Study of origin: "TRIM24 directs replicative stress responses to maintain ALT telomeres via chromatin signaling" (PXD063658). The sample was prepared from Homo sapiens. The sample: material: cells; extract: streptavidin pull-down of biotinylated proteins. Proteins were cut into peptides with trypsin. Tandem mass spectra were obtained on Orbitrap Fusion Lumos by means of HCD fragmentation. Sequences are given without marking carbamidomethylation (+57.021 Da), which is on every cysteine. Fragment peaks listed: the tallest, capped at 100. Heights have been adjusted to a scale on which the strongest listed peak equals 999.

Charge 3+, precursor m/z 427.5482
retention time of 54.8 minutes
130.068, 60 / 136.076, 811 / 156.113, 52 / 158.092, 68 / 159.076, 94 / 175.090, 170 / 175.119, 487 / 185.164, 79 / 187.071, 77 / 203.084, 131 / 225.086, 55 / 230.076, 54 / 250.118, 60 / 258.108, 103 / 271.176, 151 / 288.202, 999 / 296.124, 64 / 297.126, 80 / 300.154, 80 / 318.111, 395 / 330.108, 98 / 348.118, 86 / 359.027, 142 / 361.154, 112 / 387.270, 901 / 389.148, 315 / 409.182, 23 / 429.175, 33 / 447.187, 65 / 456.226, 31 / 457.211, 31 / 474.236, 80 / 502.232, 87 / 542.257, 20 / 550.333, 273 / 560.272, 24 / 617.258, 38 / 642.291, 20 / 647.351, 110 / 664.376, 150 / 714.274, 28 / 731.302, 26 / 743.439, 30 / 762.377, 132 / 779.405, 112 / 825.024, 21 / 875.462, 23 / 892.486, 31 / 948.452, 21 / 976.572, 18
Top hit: MADALDNYVIR (firm)
Elemental formula: C55H89N15O18S
Theoretical neutral mass: 1279.6231 Da
Explained intensity: 84%
Bond coverage: 9 of 10
Organism: Homo sapiens
Measured neutral mass: 1279.623 Da
Stretches of unproven order: M1-A2
Matched peaks: 136.08: imm. Y | 158.09: y1-NH3 | 159.08: int. AD-CO | 175.09: a2 | 175.12: y1 | 187.07: int. AD | 203.08: b2 | 230.08: int. DN | 258.11: int. ADA | 271.18: y2-NH3 | 288.20: y2 | 300.15: int. DAL | 318.11: b3 | 361.15: a4 | 387.27: y3 | 389.15: b4 | 474.24: a5 | 502.23: b5 | 550.33: y4 | 617.26: b6 | 647.35: y5-NH3 | 664.38: y5 | 714.27: b7-NH3 | 731.30: b7 | 762.38: y6-NH3 | 779.41: y6 | 875.46: y7-NH3 | 892.49: y7